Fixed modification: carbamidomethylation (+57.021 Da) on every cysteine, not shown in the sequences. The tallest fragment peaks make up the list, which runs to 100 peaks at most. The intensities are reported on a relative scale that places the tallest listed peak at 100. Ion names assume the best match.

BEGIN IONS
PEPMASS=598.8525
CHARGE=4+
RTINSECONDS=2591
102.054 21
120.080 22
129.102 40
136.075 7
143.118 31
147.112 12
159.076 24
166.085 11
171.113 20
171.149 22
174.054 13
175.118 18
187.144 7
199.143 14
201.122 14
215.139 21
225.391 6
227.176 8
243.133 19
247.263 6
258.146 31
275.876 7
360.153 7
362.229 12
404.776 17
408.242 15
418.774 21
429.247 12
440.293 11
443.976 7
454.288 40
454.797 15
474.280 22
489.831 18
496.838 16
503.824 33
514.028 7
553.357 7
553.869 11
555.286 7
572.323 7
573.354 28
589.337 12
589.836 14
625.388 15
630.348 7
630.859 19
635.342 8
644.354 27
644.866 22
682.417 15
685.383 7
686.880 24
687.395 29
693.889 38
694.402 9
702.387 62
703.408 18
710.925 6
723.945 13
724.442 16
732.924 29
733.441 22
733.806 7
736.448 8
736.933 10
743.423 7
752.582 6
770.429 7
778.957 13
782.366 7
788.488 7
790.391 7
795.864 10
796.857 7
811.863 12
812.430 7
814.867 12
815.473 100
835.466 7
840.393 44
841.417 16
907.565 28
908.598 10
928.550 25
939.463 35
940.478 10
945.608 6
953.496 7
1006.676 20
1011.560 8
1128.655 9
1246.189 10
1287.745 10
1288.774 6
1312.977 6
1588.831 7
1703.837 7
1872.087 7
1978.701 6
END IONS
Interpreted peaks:
ion	m/z
y1+ +R	175.118
y4+ +NGK	474.280
y5+ +V	573.354
y6+ +E	702.387
y7+ +I	815.473
y7++	408.242
y8+ +I	928.550
y10++ +NT	572.323
y12++ +GS	644.354
y13++ +V	693.889
y14++ +V	743.423
b6++	362.229
b7++ +L	418.774
b8+ +A	907.565
b8++	454.288
b9++ +V	503.824
b10++ +V	553.357
b12++ +GS	625.388
b13++ +N	682.417
b14++ +T	732.924
y12-H2O++	635.342
y13-NH3++	685.383
y15-NH3++	770.429
int. GSNT	360.153
immonium E	102.054
Assignment: IKDRLPLAVVGSNTIIEVNGKR
Match probability: 0.99
Could also be: none close
Elemental formula: C105H186N32O31 | Calculated monoisotopic mass: 2391.3962 Da | Precursor error: -6.4 ppm | Intensity explained: 37% | Taxon: Homo sapiens | Order taken from the database: I1-P6, G11-S12, N19-K21

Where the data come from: Organism(s): Homo sapiens. Proteins were subjected to digestion with trypsin. Fragmentation was done with HCD.